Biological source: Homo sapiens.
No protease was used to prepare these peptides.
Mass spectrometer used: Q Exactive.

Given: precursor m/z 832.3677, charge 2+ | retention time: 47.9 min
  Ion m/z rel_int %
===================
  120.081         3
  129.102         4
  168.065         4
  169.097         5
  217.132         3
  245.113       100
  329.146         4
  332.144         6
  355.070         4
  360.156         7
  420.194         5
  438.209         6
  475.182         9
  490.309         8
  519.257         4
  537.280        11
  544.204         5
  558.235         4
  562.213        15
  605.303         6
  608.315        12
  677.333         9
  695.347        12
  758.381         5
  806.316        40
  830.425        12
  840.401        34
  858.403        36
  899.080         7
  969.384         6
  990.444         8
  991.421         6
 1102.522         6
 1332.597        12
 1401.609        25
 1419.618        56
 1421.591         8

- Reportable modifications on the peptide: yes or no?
  No modification to report.

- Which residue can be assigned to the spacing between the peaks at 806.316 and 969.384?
  Delta = 163.068; match: tyrosine (Y) (residue mass 163.063).

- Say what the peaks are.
  245.113  y2
332.144  y3
806.316  y7
969.384  y8
438.209  b5
537.280  b6
608.315  b7
695.347  b8
858.403  b9
1102.522  b11
1332.597  b13
1419.618  b14
420.194  b5-H2O
677.333  b8-H2O
840.401  b9-H2O
1401.609  b14-H2O
360.156  int(PFD)
475.182  int(PFDD)
562.213  int(PFDDS)
120.081  Imm-F

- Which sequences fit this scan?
  HGGSVVASYPFDDSPE
Confidence: confident, 99%